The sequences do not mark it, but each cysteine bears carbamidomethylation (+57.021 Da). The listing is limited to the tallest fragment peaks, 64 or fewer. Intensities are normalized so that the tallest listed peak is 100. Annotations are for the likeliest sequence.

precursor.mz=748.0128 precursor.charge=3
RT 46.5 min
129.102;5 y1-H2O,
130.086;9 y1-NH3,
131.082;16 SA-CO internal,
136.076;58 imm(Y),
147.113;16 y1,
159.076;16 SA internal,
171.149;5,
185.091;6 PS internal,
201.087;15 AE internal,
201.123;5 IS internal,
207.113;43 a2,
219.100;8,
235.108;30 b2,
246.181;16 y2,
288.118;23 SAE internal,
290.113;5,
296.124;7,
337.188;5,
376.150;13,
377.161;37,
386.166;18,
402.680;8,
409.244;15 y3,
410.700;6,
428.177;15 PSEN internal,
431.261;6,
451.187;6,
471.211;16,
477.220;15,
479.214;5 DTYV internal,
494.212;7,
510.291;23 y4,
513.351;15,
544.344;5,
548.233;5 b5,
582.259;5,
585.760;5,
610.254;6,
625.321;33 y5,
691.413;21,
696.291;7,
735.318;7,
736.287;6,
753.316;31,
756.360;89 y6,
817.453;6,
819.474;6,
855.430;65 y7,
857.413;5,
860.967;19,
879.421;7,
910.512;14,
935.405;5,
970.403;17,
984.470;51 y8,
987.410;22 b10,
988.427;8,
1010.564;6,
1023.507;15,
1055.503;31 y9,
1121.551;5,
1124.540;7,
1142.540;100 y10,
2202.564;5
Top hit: YAPSENGPNGISAEVMDTYVK
Conf.: 99%
Modified residues: none
Formula: C97H148N24O35S
Theoretical neutral mass: 2241.0260 Da
Error: -4.2 ppm
Share of listed intensity explained: 64%
Precursor neutral mass: 2241.017 Da
Stretches of unproven order: Y1-A2, P3-E5, N6-G10

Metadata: Derived from Homo sapiens. Protease: trypsin. Dissociation method: HCD.